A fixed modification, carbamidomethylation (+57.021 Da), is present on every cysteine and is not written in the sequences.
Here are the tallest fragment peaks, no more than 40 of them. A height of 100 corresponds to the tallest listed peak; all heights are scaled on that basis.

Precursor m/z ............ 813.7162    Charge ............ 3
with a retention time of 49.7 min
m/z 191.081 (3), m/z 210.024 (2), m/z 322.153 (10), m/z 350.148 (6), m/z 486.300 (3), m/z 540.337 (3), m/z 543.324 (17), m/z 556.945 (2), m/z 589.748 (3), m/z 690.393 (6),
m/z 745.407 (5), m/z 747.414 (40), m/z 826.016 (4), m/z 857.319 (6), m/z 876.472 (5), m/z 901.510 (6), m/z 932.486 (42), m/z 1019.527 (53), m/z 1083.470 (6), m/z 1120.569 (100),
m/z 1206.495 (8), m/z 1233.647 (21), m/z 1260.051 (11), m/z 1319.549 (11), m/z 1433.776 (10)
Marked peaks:
- 322.153: a2
- 350.148: b2
- 486.300: y4
- 543.324: y5
- 690.393: y6
- 747.414: y7
- 932.486: y9
- 1019.527: y10
- 1120.569: y11
- 1206.495: b9
- 1233.647: y12
- 1319.549: b10
- 1433.776: y14
Best match: YWMNNCHSLITSGQGFGPTIR (99%)
Calculated monoisotopic mass: 2438.1260 Da
Share of listed intensity explained: 85%
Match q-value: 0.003
Precursor neutral mass: 2438.127 Da
Peptide ends: one end was not made by the enzyme
Stretches of unproven order: Y1-W2, M3-H7, S8-L9, G13-Q14, P18-R21

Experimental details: The protease used was trypsin. Source instrument: Q Exactive.